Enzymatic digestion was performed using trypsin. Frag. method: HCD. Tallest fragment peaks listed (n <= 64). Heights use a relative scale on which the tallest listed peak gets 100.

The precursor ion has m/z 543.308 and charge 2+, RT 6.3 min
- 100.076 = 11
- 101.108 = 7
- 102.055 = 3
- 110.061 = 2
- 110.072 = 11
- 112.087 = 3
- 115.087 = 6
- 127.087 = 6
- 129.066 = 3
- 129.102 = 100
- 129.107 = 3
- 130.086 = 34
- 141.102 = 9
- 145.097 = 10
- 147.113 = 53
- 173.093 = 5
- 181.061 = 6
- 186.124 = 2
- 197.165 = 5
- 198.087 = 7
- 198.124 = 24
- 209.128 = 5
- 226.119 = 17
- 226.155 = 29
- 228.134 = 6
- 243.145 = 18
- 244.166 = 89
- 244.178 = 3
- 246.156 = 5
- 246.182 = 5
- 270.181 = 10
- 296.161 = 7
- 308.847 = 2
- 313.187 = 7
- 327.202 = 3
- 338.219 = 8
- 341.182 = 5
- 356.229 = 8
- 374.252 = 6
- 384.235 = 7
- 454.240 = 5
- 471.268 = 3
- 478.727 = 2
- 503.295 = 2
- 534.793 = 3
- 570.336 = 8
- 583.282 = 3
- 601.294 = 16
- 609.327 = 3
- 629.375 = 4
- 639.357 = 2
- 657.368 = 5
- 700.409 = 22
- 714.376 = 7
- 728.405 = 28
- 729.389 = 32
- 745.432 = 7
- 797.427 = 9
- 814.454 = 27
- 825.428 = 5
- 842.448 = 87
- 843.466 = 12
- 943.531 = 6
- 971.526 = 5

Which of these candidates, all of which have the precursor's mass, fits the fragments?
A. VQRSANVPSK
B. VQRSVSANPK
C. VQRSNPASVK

The peptide is VQRSVSANPK (B).

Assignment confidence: firm, 99%
Interpreted peaks: [(147.113, "y(1)"), (244.166, "y(2)"), (228.134, "b(2)"), (384.235, "b(3)"), (471.268, "b(4)"), (570.336, "b(5)"), (657.368, "b(6)"), (728.405, "b(7)"), (842.448, "b(8)"), (129.102, "y(1)-H2O"), (130.086, "y(1)-NH3"), (226.155, "y(2)-H2O"), (341.182, "y(3)-NH3"), (454.240, "b(4)-NH3"), (639.357, "b(6)-H2O"), (825.428, "b(8)-NH3"), (629.375, "a(6)"), (700.409, "a(7)"), (814.454, "a(8)"), (534.793, "precursor-NH3²⁺"), (101.108, "imm(K)"), (112.087, "imm(R-NH3)")]